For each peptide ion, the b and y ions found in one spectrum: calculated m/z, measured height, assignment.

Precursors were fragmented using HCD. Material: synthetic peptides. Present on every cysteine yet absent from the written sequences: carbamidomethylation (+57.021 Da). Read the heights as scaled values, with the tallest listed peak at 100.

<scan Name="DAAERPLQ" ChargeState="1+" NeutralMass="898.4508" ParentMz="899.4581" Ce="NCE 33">
<moz>147.076 187.071 258.108 260.160 357.213 387.151 513.314 543.252 642.357 713.394 753.389 784.431</moz>
<height>21 9 18 8 52 12 23 61 4 6 17 100</height>
<ann>"y1" "b2" "b3" "y2" "y3" "b4" "y4" "b5" "y5" "y6" "b7" "y7"</ann>
</scan>

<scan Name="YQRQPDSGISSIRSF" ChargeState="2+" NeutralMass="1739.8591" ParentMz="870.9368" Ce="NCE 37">
<moz>166.086 253.118 292.129 409.219 438.204 448.230 466.715 522.303 576.289 609.336 696.367 744.881 788.369 866.473 875.401 932.422 953.505 1045.506 1068.532 1165.585 1219.570 1293.643</moz>
<height>12 12 33 9 5 60 6 6 20 7 19 19 91 18 7 26 100 14 12 79 13 21</height>
<ann>"y1" "y2" "b2" "y3" "b7^2+" "b3" "b8^2+" "y4" "b4" "y5" "y6" "b13^2+" "b6" "y8" "b7" "b8" "y9" "b9" "y10" "y11" "b11" "y12"</ann>
</scan>

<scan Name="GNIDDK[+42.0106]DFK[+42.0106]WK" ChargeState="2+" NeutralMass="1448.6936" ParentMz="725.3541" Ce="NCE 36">
<moz>147.113 172.072 285.156 333.192 343.161 400.183 468.253 503.298 515.210 650.366 765.393 935.499 1050.526 1165.552 1278.636</moz>
<height>21 100 7 64 5 3 2 51 1 39 35 23 22 38 3</height>
<ann>"y1" "b2" "b3" "y2" "b6^2+" "b4" "y6^2+" "y3" "b5" "y4" "y5" "y6" "y7" "y8" "y9"</ann>
</scan>

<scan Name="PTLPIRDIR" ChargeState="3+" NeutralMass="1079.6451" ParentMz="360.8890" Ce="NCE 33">
<moz>175.119 199.108 288.203 312.192 385.238 403.230 441.780 492.303 769.468</moz>
<height>20 4 100 1 16 3 9 23 5</height>
<ann>"y1" "b2" "y2" "b3" "y6^2+" "y3" "y7^2+" "y8^2+" "y6"</ann>
</scan>

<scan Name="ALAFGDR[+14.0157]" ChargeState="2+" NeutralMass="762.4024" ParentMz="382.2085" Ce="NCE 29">
<moz>185.128 189.135 254.629 256.166 304.162 361.183 508.251 579.289 692.373</moz>
<height>40 24 3 5 1 24 43 100 3</height>
<ann>"b2" "y1" "y4^2+" "b3" "y2" "y3" "y4" "y5" "y6"</ann>
</scan>

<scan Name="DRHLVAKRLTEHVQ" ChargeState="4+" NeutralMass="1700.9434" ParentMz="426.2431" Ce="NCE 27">
<moz>147.076 205.101 246.145 261.643 311.177 394.231 409.194 431.926 477.612 486.276 519.299 522.278 541.309 590.844 660.381 728.910</moz>
<height>43 7 14 11 7 11 36 14 21 100 36 14 46 29 11 32</height>
<ann>"y1" "b3^2+" "y2" "b4^2+" "b5^2+" "y10^3+" "b3" "y11^3+" "y12^3+" "b12^3+" "b13^3+" "b4" "y9^2+" "y10^2+" "b11^2+" "b12^2+"</ann>
</scan>